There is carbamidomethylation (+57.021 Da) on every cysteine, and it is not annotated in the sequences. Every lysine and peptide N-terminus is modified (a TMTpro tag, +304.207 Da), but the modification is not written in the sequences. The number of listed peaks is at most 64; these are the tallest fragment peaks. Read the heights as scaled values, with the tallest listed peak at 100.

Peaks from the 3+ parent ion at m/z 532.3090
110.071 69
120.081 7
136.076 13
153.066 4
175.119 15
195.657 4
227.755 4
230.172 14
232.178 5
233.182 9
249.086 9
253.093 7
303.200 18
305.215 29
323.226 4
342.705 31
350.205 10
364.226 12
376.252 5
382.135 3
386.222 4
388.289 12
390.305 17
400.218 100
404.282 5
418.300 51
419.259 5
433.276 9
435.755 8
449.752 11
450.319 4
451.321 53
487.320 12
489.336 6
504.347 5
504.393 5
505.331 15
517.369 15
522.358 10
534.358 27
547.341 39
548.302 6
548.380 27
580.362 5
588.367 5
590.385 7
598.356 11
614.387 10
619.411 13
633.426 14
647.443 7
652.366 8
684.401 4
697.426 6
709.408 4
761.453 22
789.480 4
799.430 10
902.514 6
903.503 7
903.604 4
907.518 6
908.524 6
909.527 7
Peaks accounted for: y1 +K at 451.321; y2 +M[Oxidation] at 598.356; y3 +V at 697.426; b1 +I at 418.300; b2 +E at 547.341; b3 +H at 684.401; b3^2 at 342.705; b4 +D at 799.430; b4^2 at 400.218; b5^2 +V at 449.752; y2-CH4SO at 534.358; y3-CH4SO at 633.426; a1 at 390.305; internal HD at 253.093; internal EHD at 382.135; H immonium at 110.071; tag ion at 305.215
First choice: IEHDVVM[Oxidation]K [99%]
Formula: C58[13C]14H121N13[15N]4O20S
Mass error: +0.4 ppm
Explained intensity: 54%
Cleavages seen: 7 of 7
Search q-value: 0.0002
Taxon: Homo sapiens
Order taken from the database: none

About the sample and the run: The sample was sourced from Homo sapiens. Sample details: material: cells. Proteolysis was carried out with trypsin. Fragmentation: HCD.